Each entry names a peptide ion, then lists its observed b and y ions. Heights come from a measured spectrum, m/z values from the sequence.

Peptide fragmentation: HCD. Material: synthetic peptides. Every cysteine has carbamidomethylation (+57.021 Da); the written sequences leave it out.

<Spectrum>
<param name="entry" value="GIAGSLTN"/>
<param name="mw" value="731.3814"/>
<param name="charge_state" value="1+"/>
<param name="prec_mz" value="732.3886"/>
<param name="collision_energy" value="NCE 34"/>
<productMz>133.06 171.11 234.11 242.15 299.17 347.19 386.20 434.22 491.25 499.29 562.28 600.34</productMz>
<intensity>0.240 0.270 1.000 0.200 0.160 0.130 0.570 0.040 0.050 0.080 0.080 0.100</intensity>
<ann>"y1" "b2" "y2" "b3" "b4" "y3" "b5" "y4" "y5" "b6" "y6" "b7"</ann>
</Spectrum>

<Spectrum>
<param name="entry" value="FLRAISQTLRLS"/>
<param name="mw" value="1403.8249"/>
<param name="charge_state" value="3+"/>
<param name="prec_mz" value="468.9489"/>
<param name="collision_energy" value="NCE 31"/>
<productMz>106.05 209.13 219.13 244.65 261.16 295.19 301.19 344.71 375.24 417.26 488.32 572.84 589.37 593.86 601.38 629.39 688.41 717.43 804.46 816.47 917.52</productMz>
<intensity>0.110 0.010 0.040 0.050 0.060 0.040 0.050 0.070 0.230 0.100 0.640 0.190 1.000 0.070 0.430 0.170 0.230 0.190 0.140 0.140 0.020</intensity>
<ann>"y1" "b3++" "y2" "b4++" "b2" "y5++" "b5++" "b6++" "y3" "b3" "y4" "y10++" "y5" "b10++" "b5" "y11++" "b6" "y6" "y7" "b7" "b8"</ann>
</Spectrum>

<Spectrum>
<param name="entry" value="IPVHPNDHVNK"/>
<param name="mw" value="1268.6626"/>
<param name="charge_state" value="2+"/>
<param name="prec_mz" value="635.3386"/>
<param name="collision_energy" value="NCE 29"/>
<productMz>147.11 211.14 261.16 310.21 360.22 412.21 447.27 455.73 480.74 497.28 505.26 530.27 562.29 578.80 726.35 773.39 823.41 910.45 960.46 1009.52 1059.53 1156.59</productMz>
<intensity>0.180 0.190 0.410 0.070 0.100 0.020 0.350 0.100 0.440 0.200 0.110 0.080 0.290 1.000 0.020 0.160 0.950 0.140 0.200 0.210 0.160 0.070</intensity>
<ann>"y1" "b2" "y2" "b3" "y3" "y7++" "b4" "b8++" "y8++" "y4" "b9++" "y9++" "b10++" "y10++" "y6" "b7" "y7" "b8" "y8" "b9" "y9" "y10"</ann>
</Spectrum>

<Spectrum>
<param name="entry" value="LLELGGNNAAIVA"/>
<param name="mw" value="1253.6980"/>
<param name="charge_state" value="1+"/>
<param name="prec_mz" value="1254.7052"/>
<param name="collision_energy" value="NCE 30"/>
<productMz>227.18 356.22 469.30 697.39 811.43 882.47 953.51 1066.59</productMz>
<intensity>0.266 0.734 0.287 0.213 0.319 1.000 0.745 0.266</intensity>
<ann>"b2" "b3" "b4" "b7" "b8" "b9" "b10" "b11"</ann>
</Spectrum>

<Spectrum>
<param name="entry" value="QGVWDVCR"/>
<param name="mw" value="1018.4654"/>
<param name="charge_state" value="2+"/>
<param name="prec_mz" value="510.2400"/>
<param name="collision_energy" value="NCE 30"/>
<productMz>175.12 186.09 285.16 335.15 368.17 434.22 549.24 735.32 834.39 891.41</productMz>
<intensity>0.230 0.210 0.260 0.230 0.120 0.610 1.000 0.980 0.260 0.190</intensity>
<ann>"y1" "b2" "b3" "y2" "y5++" "y3" "y4" "y5" "y6" "y7"</ann>
</Spectrum>

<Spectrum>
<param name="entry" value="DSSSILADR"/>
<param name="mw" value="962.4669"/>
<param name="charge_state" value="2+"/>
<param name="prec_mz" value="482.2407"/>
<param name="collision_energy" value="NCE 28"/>
<productMz>175.12 203.07 290.10 290.15 294.18 361.18 377.13 381.21 474.27 490.21 587.35 674.38 761.42</productMz>
<intensity>0.120 0.220 0.020 0.070 0.040 0.380 0.050 0.010 1.000 0.030 0.380 0.480 0.520</intensity>
<ann>"y1" "b2" "b3" "y2" "y5++" "y3" "b4" "y7++" "y4" "b5" "y5" "y6" "y7"</ann>
</Spectrum>

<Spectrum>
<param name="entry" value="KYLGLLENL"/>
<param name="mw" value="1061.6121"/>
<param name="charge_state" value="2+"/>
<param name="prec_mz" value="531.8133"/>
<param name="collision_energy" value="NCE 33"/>
<productMz>132.10 246.14 292.17 344.72 375.19 405.25 409.24 462.27 488.27 575.36 658.38 688.44 771.46 817.48 931.52</productMz>
<intensity>0.430 0.510 0.090 0.020 0.060 0.300 0.010 0.130 0.050 1.000 0.020 0.740 0.030 0.510 0.290</intensity>
<ann>"y1" "y2" "b2" "b6++" "y3" "b3" "b7++" "b4" "y4" "b5" "y6" "b6" "y7" "b7" "b8"</ann>
</Spectrum>